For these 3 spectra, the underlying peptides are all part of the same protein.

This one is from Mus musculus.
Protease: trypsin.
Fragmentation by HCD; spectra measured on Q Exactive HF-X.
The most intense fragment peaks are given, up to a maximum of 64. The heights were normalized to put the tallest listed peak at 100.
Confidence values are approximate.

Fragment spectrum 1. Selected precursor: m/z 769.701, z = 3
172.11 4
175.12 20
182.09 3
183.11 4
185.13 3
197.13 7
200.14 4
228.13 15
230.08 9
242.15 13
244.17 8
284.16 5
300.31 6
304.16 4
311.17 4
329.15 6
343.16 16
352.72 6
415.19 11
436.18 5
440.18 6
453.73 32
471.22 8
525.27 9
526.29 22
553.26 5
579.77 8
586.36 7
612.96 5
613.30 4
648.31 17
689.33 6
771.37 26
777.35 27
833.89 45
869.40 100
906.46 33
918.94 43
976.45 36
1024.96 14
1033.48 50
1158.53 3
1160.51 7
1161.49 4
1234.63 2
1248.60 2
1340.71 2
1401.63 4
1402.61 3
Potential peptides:
  GALNDVALEEHHDYPNRSNR	99%
Assigned peaks: 175.12 = y(1), 185.13 = int. AL, 200.14 = int. LN-28, 228.13 = int. LN, 230.08 = int. ND, 242.15 = b(3), 329.15 = int. NDV, 343.16 = int. LND, 453.73 = y(7)^2, 471.22 = b(5), 553.26 = b(6)-17, 579.77 = y(9)^2, 777.35 = y(12)^2, 833.89 = y(13)^2, 869.40 = y(14)^2, 906.46 = y(7), 918.94 = y(15)^2, 976.45 = y(16)^2, 1024.96 = y(17)-17^2, 1033.48 = y(17)^2, 1158.53 = y(9)

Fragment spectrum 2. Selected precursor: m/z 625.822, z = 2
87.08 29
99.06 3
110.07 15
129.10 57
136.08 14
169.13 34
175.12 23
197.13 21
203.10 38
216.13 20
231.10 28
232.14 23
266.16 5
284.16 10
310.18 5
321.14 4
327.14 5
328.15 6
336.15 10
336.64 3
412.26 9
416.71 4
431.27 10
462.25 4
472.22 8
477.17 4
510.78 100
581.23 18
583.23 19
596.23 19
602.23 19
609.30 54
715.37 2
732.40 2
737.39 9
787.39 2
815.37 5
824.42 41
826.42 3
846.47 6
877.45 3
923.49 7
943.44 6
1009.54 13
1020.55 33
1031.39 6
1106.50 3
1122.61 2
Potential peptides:
  TEPVSKPSSYR	99%
Assigned peaks: 136.08 = Y immonium, 169.13 = int. PV-28, 175.12 = y(1), 197.13 = int. PV, 203.10 = a(2), 216.13 = int. SK, 231.10 = b(2), 284.16 = int. PVS, 328.15 = b(3), 412.26 = int. PVSK, 462.25 = y(8)^2, 510.78 = y(9)^2, 609.30 = y(5), 737.39 = y(6), 824.42 = y(7), 826.42 = b(8), 923.49 = y(8), 1020.55 = y(9)

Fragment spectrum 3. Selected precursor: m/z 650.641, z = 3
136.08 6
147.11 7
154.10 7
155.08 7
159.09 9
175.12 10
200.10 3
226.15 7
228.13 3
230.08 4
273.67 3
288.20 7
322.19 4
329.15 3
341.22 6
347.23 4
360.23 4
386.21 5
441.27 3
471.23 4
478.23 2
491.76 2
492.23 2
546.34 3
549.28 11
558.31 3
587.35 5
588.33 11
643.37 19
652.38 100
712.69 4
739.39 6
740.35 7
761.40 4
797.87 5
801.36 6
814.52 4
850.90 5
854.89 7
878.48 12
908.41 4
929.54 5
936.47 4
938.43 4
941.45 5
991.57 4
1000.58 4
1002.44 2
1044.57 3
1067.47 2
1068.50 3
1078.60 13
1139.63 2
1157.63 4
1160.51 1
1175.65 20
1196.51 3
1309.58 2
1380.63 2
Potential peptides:
  GALNDVALEEHHDYPNR	99%
Assigned peaks: 136.08 = Y immonium, 175.12 = y(1), 386.21 = y(3), 549.28 = y(4), 740.35 = y(12)^2, 797.87 = y(13)^2, 801.36 = y(6), 854.89 = y(14)^2, 938.43 = y(7), 1067.47 = y(8), 1196.51 = y(9), 1309.58 = y(10), 1380.63 = y(11)

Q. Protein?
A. Methylcytosine dioxygenase TET2 (Tet2, Q4JK59).